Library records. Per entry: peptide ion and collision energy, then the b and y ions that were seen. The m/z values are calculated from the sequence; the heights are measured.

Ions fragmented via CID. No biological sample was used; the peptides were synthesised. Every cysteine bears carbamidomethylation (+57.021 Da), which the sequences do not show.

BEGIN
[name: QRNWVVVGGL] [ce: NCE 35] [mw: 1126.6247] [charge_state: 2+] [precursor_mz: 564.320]
mass, Relative intensity [%], Annotation
189.123, 11, y_2
246.145, 38, y_3
285.167, 3, b_2
342.682, 1, b_5(2+)
345.213, 63, y_4
392.217, 13, b_6(2+)
399.210, 4, b_3
441.751, 24, b_7(2+)
444.282, 40, y_5
470.262, 32, b_8(2+)
498.772, 67, b_9(2+)
500.290, 1, y_9(2+)
543.350, 12, y_6
585.289, 14, b_4
684.358, 43, b_5
729.429, 2, y_7
783.426, 95, b_6
843.472, 3, y_8
882.494, 100, b_7
939.516, 13, b_8
996.537, 5, b_9
999.573, 1, y_9
END

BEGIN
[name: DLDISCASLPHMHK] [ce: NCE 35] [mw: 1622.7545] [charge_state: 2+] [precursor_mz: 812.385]
mass, Relative intensity [%], Annotation
229.118, 1, b_2
284.172, 4, y_2
344.145, 16, b_3
415.212, 6, y_3
425.224, 1, y_7(2+)
457.229, 5, b_4
540.758, 3, y_9(2+)
544.261, 5, b_5
552.271, 4, y_4
584.273, 9, y_10(2+)
605.282, 1, b_11(2+)
640.816, 36, y_11(2+)
649.324, 100, y_5
698.329, 18, y_12(2+)
704.292, 4, b_6
739.332, 13, b_13(2+)
754.871, 24, y_13(2+)
762.408, 16, y_6
775.329, 9, b_7
849.440, 28, y_7
862.361, 9, b_8
920.477, 20, y_8
975.445, 11, b_9
1072.498, 1, b_10
1080.508, 23, y_9
1167.540, 47, y_10
1209.557, 8, b_11
1280.624, 3, y_11
1340.597, 15, b_12
1395.651, 2, y_12
1477.656, 6, b_13
END

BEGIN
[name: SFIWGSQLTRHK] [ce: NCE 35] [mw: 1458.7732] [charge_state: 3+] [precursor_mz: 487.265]
mass, Relative intensity [%], Annotation
147.113, 1, y_1
235.108, 31, b_2
271.164, 1, y_4(2+)
284.172, 1, y_2
327.706, 1, y_5(2+)
348.192, 11, b_3
435.251, 2, y_7(2+)
440.273, 1, y_3
534.271, 7, b_4
541.320, 1, y_4
556.802, 60, y_9(2+)
613.344, 100, y_10(2+)
654.405, 1, y_5
657.341, 2, b_11(2+)
678.325, 1, b_6
686.878, 1, y_11(2+)
782.463, 1, y_6
869.495, 1, y_7
919.467, 1, b_8
926.517, 1, y_8
1020.515, 1, b_9
END

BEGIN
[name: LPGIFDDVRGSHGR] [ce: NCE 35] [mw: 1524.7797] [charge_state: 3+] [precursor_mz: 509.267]
mass, Relative intensity [%], Annotation
175.119, 1, y_1
185.103, 1, y_3(2+)
211.144, 2, b_2
228.619, 1, y_4(2+)
232.140, 1, y_2
257.130, 1, y_5(2+)
268.166, 2, b_3
335.181, 1, y_6(2+)
369.199, 1, y_3
381.250, 2, b_4
384.715, 100, y_7(2+)
442.228, 4, y_8(2+)
456.231, 1, y_4
513.253, 1, y_5
528.318, 1, b_5
535.785, 1, b_10(2+)
573.276, 19, y_10(2+)
579.301, 1, b_11(2+)
629.818, 3, y_11(2+)
643.345, 2, b_6
658.329, 36, y_12(2+)
669.354, 1, y_6
676.341, 1, b_13(2+)
706.855, 9, y_13(2+)
758.372, 29, b_7
768.422, 1, y_7
857.440, 1, b_8
883.449, 1, y_8
END

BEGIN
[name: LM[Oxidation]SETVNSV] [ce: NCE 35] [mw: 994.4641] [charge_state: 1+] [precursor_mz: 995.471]
mass, Relative intensity [%], Annotation
319.161, 3, y_3
348.159, 3, b_3
418.230, 3, y_4
477.201, 21, b_4
519.277, 15, y_5
578.249, 20, b_5
648.320, 4, y_6
677.317, 100, b_6
735.352, 30, y_7
791.360, 63, b_7
878.392, 60, b_8
882.387, 2, y_8
END

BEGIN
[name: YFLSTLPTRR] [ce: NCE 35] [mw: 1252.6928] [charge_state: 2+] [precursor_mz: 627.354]
mass, Relative intensity [%], Annotation
175.119, 2, y_1
311.139, 100, b_2
321.706, 7, y_5(2+)
331.220, 4, y_2
372.230, 11, y_6(2+)
415.746, 27, y_7(2+)
424.223, 38, b_3
432.268, 7, y_3
472.288, 50, y_8(2+)
511.255, 24, b_4
529.320, 98, y_4
540.298, 3, b_9(2+)
545.822, 33, y_9(2+)
612.303, 21, b_5
642.405, 21, y_5
725.387, 12, b_6
743.452, 21, y_6
822.440, 2, b_7
830.484, 41, y_7
923.487, 1, b_8
943.568, 19, y_8
1079.588, 93, b_9
1090.637, 1, y_9
END

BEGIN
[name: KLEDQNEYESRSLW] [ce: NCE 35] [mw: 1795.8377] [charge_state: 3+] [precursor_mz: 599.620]
mass, Relative intensity [%], Annotation
205.097, 6, y_1
242.186, 1, b_2
281.161, 1, y_4(2+)
307.661, 1, b_5(2+)
318.181, 1, y_2
324.677, 1, y_5(2+)
364.682, 1, b_6(2+)
371.229, 1, b_3
389.198, 1, y_6(2+)
405.213, 1, y_3
429.204, 4, b_7(2+)
470.730, 3, y_7(2+)
486.256, 1, b_4
510.735, 4, b_8(2+)
535.251, 1, y_8(2+)
561.314, 2, y_4
575.257, 6, b_9(2+)
614.314, 1, b_5
618.773, 1, b_10(2+)
648.346, 7, y_5
656.302, 1, y_10(2+)
696.823, 5, b_11(2+)
713.815, 1, y_11(2+)
728.357, 1, b_6
740.339, 6, b_12(2+)
777.389, 9, y_6
778.337, 2, y_12(2+)
796.881, 100, b_13(2+)
834.879, 1, y_13(2+)
857.400, 6, b_7
940.452, 4, y_7
1020.463, 1, b_8
1069.495, 1, y_8
1149.506, 1, b_9
1183.538, 1, y_9
END